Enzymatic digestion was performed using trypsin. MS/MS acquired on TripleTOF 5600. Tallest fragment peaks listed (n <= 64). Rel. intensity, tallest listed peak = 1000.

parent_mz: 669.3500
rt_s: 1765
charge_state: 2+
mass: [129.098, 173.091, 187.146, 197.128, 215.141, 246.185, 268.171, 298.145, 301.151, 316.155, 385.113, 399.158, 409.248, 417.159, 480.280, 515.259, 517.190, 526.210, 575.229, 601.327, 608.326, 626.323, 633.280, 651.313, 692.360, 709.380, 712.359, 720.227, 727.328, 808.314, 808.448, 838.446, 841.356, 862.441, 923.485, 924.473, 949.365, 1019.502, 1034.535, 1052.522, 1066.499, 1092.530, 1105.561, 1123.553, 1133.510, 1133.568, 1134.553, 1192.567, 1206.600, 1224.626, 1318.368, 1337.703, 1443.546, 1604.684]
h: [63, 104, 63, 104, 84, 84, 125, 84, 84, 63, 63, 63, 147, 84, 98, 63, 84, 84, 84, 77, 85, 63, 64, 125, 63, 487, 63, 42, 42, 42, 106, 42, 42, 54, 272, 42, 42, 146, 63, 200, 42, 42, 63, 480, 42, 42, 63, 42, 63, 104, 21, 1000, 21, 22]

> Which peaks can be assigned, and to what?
{"246.19": "y2 +VK", "409.25": "y3 +Y", "480.28": "y4 +A", "709.38": "y6 +TQ", "808.45": "y7 +V", "923.49": "y8 +D", "1052.52": "y9 +E", "1123.55": "y10 +A", "1224.63": "y11 +T", "215.14": "b2 +LT", "1092.53": "b10", "692.36": "y6-NH3", "1034.54": "y9-H2O", "1105.56": "y10-H2O", "1206.60": "y11-H2O", "197.13": "b2-H2O", "712.36": "b7-H2O", "187.15": "a2", "1337.70": "p", "173.09": "int(TA)", "301.15": "int(TQA)", "417.16": "int(TAED)"}

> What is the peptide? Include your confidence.
LTAEDVTQAYVK
ID confidence: 0.99